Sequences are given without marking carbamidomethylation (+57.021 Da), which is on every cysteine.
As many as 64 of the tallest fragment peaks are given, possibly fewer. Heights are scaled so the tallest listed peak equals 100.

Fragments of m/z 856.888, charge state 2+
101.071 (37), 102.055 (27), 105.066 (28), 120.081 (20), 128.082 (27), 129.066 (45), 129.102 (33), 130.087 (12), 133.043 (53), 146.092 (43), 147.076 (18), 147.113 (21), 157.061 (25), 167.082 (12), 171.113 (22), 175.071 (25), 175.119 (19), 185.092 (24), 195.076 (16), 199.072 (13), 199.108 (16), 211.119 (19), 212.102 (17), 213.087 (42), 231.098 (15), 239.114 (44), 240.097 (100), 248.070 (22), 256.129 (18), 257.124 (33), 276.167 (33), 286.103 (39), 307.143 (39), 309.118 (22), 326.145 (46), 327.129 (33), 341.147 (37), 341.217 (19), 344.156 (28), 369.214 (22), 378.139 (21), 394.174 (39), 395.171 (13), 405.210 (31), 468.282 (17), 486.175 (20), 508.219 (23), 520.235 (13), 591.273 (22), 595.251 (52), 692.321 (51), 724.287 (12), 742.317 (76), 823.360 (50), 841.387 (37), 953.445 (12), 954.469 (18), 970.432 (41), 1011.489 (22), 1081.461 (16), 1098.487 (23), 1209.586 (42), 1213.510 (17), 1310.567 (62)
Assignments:
| m/z | ion |
|---|---|
| 147.113 | y1 +K |
| 307.143 | y2 +C |
| 394.174 | y3 +S |
| 508.219 | y4 +N |
| 595.251 | y5 +S |
| 742.317 | y6 +F |
| 841.387 | y7 +V |
| 954.469 | y8 +L |
| 1011.489 | y9 +G |
| 1209.586 | y11 +PT |
| 257.124 | b2 +QQ |
| 344.156 | b3 +S |
| 129.102 | y1-18 |
| 130.087 | y1-17 |
| 239.114 | b2-18 |
| 240.097 | b2-17 |
| 326.145 | b3-18 |
| 327.129 | b3-17 |
| 486.175 | b4-18 |
| 953.445 | b9-18 |
| 101.071 | a1 |
| 256.129 | internal PTG |
| 369.214 | internal PTGL |
| 468.282 | internal PTGLV |
| 120.081 | F immonium |
| 133.043 | C(cam) immonium |
Putative peptide: QQSCPTGLVFSNSCK
Estimated probability: 99%
Could also be: none
Formula: C70H113N21O25S2; Monoisotopic mass: 1711.7658 Da; Share of listed intensity explained: 47%; Backbone bonds with an ion: 12 of 14; Protein: Chitotriosidase-1 (CHIT1, Q13231); Organism: Homo sapiens
Looks chimeric with: SSETPDQFMTADETR (2+, m/z 857.86): b2 175.071, y1 175.119, y2 276.167, y3 405.210, y4 520.235, y5 591.273, y6 692.321, y7 823.360, y8 970.432, y9 1098.487, y10 1213.510, y11 1310.567

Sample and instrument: Sample: Homo sapiens. Note that fragmentation was by HCD.